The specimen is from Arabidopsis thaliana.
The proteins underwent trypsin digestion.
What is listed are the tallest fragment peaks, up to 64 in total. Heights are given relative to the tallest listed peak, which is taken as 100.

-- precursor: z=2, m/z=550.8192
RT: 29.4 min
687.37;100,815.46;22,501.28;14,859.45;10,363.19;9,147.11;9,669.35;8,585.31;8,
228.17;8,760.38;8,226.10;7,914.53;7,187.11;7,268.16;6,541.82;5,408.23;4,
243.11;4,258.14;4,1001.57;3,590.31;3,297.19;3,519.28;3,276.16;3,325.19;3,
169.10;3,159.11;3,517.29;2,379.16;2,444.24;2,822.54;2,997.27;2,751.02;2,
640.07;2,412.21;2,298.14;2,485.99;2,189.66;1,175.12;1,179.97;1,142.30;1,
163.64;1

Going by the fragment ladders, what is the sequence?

Precursor m/z = 550.8192, charge = 2+, neutral mass = 1099.624 Da.

y fragments, read from the C-terminus, starting with one water and one proton (19.018):
y1 147.11: +128.09 = K
y2 276.16: +129.05 = E
y3 363.19: +87.03 = S
y? 519.28: +156.09 = a gap (could be R, or G + V, in either order)
y? 590.31: +71.03 = A
y? 687.37: +97.06 = P
y? 815.46: +128.09 = K
y? 914.53: +99.07 = V
y? 1001.57: +87.04 = S
End of the y ladder to MH+: 99.06 = V

These singly charged ions give only part of the sequence: VSVKPA<156.09>SEK.

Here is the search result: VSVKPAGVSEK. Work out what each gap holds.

GV weighs 156.090, for the gap of 156.09.
Peptide mass: 1099.624 Da (calculated).

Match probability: 0.99
Peaks accounted for: 147.11: y1+ +K, 276.16: y2+ +E, 363.19: y3+ +S, 519.28: y5+ +GV, 590.31: y6+ +A, 687.37: y7+ +P, 815.46: y8+ +K, 408.23: y8++, 914.53: y9+ +V, 1001.57: y10+ +S, 501.28: y10++, 187.11: b2+ +VS, 258.14: y2-H2O+, 444.24: y4-H2O+, 669.35: y7-H2O+, 169.10: b2-H2O+, 268.16: b3-H2O+, 159.11: a2+, 541.82: precursor-H2O++, 228.17: internal-VK, 297.19: internal-KPA, 325.19: internal-PAGV